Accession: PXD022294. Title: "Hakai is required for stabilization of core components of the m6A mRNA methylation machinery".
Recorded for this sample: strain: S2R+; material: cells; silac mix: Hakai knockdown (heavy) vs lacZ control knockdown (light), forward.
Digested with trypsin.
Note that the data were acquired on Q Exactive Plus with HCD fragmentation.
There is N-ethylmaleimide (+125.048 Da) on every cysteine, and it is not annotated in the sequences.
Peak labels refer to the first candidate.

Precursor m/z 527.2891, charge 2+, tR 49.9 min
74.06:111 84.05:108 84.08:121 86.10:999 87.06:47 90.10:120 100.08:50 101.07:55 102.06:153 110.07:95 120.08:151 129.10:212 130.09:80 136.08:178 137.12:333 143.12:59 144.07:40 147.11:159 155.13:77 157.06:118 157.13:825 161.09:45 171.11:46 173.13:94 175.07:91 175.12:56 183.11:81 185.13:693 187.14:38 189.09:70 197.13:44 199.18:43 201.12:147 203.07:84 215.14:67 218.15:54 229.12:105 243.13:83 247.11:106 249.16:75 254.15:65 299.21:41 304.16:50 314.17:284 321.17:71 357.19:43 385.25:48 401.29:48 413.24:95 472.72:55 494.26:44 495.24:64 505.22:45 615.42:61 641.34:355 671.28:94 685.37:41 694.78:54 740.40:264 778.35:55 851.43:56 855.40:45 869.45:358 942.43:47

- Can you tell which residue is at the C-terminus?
  Residue: lysine (K).

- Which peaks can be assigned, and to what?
  155.13 = y1 +K(+8), 357.19 = y3 +SD, 641.34 = y6 +LGN, 321.17 = y6^2, 740.40 = y7 +V, 869.45 = y8 +E, 185.13 = b2 +AL, 314.17 = b3 +E, 413.24 = b4 +V, 137.12 = y1-18, 851.43 = y8-18, 157.13 = a2, 385.25 = a4, 143.12 = int LG-28, 171.11 = int LG, 175.07 = int SD-28, 201.12 = int EV-28, 203.07 = int SD, 215.14 = int LE-28, 229.12 = int EV, 243.13 = int LE, 84.05 = imm(E-18), 86.10 = imm(L/I), 87.06 = imm(N), 102.06 = imm(E)

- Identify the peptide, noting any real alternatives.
  ALEVLGNSDK(+8)
Match confidence: very high, 99%

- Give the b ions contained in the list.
  b2, b3 and b4.

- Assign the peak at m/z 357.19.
  m/z 357.19 is y3: the last 3 residues (SDK), charge 1+.